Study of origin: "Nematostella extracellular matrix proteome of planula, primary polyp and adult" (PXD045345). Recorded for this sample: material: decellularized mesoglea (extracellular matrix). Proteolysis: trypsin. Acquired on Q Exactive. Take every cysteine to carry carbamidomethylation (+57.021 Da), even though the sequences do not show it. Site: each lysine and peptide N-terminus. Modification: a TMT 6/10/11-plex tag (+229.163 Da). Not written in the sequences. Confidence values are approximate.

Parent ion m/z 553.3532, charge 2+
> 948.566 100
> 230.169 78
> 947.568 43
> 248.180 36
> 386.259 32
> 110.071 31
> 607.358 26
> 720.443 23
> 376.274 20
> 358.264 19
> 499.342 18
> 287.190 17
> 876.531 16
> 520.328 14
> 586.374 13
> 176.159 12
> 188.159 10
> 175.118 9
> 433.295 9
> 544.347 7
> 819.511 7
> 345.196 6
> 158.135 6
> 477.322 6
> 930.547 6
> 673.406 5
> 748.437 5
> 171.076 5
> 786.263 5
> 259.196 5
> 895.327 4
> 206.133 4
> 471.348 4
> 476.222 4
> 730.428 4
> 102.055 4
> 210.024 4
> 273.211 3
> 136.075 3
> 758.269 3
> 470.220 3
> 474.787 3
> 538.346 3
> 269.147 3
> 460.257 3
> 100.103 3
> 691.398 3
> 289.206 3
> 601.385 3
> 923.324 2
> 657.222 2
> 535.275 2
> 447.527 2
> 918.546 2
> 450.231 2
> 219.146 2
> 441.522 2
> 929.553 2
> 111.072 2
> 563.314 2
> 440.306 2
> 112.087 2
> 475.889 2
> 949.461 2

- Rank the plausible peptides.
  GVLSSGK (firm, 99%)

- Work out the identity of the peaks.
  376.274 y1
433.295 y2
520.328 y3
607.358 y4
720.443 y5
819.511 y6
287.190 b1
386.259 b2
499.342 b3
586.374 b4
673.406 b5
730.428 b6
259.196 a1
358.264 a2
471.348 a3
544.347 precursor-H2O++
230.169 intact tag

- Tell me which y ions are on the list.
  y1, y2, y3, y4, y5 and y6.

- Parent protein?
  Enoyl reductase (ER) domain-containing protein (NEMVEDRAFT_v1g128248, A7SQZ0), residues 272 to 278.

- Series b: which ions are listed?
  b1, b2, b3, b4, b5 and b6.